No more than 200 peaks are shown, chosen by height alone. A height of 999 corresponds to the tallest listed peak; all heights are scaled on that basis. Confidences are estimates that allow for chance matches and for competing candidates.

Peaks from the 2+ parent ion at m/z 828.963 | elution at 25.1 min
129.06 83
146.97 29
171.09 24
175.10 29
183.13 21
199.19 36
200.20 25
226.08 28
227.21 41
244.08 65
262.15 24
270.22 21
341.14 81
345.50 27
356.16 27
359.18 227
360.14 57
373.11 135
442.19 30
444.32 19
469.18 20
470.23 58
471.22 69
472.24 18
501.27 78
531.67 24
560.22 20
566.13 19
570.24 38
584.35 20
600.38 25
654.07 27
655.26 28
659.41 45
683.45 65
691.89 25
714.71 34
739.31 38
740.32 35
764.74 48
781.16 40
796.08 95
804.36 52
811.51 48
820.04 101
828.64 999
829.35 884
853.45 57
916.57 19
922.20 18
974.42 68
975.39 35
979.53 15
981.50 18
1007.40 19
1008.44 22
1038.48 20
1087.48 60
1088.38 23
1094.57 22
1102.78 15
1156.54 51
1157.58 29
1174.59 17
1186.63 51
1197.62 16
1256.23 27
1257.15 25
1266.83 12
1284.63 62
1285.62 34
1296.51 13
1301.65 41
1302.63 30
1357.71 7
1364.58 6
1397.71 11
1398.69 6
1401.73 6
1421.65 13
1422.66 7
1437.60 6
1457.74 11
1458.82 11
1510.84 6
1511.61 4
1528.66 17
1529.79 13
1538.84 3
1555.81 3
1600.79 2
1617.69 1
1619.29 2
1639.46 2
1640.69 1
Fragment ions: 129.06: y1-H2O, 146.97: y1, 183.13: b2-NH3, 356.16: b4, 373.11: y3, 471.22: b5, 472.24: b5 isotope, 501.27: y4, 570.24: b6, 683.45: b7, 804.36: y7, 820.04: p-H2O(2+), 853.45: b9, 974.42: y9, 975.39: y9 isotope, 1087.48: y10, 1088.38: y10 isotope, 1156.54: b12, 1157.58: b12 isotope, 1186.63: y11, 1266.83: b13-H2O, 1284.63: b13, 1285.62: b13 isotope, 1301.65: y12, 1302.63: y12 isotope, 1364.58: b14-NH3, 1457.74: y14, 1458.82: y14 isotope, 1528.66: y15, 1529.79: y15 isotope
Putative peptide: KAGVDVLGISTDKPEK (99%)
Monoisotopic mass: 1655.9094 Da
Intensity explained: 27%
Bonds covered: 10 of 15
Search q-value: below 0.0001
Residues the ladder does not order: G3-V4, G8-I9, S10-D12, P14-E15

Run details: Digestion protease: trypsin. For these measurements the instrument was Orbitrap Fusion and fragmentation was done by HCD. Fragment tolerance: 0.5 m/z.